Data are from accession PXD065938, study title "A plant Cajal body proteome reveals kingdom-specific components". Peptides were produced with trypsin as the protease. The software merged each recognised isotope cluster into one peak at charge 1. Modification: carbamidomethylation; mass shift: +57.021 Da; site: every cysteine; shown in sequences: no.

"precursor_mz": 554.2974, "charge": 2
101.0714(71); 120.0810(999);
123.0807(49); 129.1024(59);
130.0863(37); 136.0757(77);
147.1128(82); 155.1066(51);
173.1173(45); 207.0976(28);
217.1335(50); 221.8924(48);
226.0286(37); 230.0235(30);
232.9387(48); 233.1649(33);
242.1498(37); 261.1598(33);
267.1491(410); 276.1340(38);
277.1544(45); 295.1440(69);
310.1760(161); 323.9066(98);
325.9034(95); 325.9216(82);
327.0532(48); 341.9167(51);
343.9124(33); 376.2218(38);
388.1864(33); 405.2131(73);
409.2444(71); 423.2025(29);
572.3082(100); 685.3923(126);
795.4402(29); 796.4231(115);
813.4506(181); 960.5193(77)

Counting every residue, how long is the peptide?
The peptide is 8 residues long.

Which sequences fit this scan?
FFQLYVYK [0.98]

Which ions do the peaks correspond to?
Q immonium 101.0714
F immonium 120.0810
y1-H2O 129.1024
y1-NH3 130.0863
Y immonium 136.0757
y1 147.1128
internal-QL 242.1498
a2 267.1491
internal-FQ 276.1340
internal-LY 277.1544
b2 295.1440
y2 310.1760
internal-LYV 376.2218
internal-QLY 405.2131
y3 409.2444
b3 423.2025
y4 572.3082
y5 685.3923
y6-NH3 796.4231
y6 813.4506
y7 960.5193